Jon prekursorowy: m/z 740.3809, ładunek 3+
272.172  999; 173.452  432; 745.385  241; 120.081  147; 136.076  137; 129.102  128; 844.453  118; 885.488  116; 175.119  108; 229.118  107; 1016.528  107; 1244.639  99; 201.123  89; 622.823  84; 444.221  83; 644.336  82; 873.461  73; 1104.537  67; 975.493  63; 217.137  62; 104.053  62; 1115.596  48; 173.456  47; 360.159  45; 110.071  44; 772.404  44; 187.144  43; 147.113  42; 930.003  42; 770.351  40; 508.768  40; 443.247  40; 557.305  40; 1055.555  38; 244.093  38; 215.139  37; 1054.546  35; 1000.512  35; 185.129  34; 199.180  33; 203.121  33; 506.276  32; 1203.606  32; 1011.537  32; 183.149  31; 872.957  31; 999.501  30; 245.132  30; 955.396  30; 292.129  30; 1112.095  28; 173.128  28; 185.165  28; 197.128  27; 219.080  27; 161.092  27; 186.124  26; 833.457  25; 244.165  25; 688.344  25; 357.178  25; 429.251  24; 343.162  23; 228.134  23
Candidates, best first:
1. MLGKVENLMVEMVTSLGDPR: very strong, 99%
Formula: C94H163N25O30S3; Calculated mass: 2218.1160 Da; Intensity explained: 63%; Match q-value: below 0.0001; Protein match: Short chain isoprenyl diphosphate synthase (SMUL_1907, A0AA86AP19); Position in protein: 1-20
What each peak is: 104.053 M immonium, 173.128 internal VT-CO, 175.119 y1, 186.124 internal GK, 201.123 internal VT, 217.137 a2, 228.134 internal NL, 229.118 internal VE, 244.093 internal EN, 245.132 b2, 272.172 y2, 343.162 internal VEN, 357.178 internal ENL, 360.159 internal MVE, 443.247 b8²⁺, 444.221 y4, 508.768 b9²⁺, 557.305 y5, 622.823 b11²⁺, 644.336 y6, 688.344 b12²⁺, 745.385 y7, 772.404 b7, 844.453 y8, 885.488 b8, 975.493 y9, 999.501 b9-NH3, 1000.512 b9-NH3 iso1, 1016.528 b9, 1104.537 y10, 1115.596 b10, 1203.606 y11, 1244.639 b11

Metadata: Species in the dataset: Sulfurospirillum multivorans and Sulfurospirillum cavolei NBRC 109482. Sample conditions: material: cells; extract: crude extract, short SDS gel cleanup. Digested with trypsin. Fragment spectra were generated by HCD and measured on Orbitrap Fusion.